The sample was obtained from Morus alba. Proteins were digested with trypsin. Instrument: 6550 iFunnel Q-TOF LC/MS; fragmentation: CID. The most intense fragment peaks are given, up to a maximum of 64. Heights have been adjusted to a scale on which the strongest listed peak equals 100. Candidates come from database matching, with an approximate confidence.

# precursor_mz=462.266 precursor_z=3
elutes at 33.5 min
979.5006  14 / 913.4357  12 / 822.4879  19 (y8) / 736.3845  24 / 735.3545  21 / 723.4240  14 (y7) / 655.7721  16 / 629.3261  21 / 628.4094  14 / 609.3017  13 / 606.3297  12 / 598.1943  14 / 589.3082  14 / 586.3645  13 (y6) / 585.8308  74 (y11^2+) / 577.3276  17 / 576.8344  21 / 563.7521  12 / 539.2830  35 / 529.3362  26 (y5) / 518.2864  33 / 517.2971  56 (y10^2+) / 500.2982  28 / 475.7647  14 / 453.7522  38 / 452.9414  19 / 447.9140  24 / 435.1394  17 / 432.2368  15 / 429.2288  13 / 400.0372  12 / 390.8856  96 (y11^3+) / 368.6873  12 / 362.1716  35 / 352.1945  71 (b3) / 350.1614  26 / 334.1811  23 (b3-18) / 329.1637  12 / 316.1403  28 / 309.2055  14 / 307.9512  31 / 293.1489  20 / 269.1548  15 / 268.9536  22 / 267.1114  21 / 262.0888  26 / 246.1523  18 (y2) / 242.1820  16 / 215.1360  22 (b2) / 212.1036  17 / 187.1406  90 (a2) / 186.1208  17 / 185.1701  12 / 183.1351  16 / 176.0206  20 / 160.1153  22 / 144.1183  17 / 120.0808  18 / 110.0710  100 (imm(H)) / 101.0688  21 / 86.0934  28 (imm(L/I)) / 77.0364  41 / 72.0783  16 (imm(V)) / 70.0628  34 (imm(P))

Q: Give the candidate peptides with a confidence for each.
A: TLHPNVHGGILAR
Assignment confidence: 99%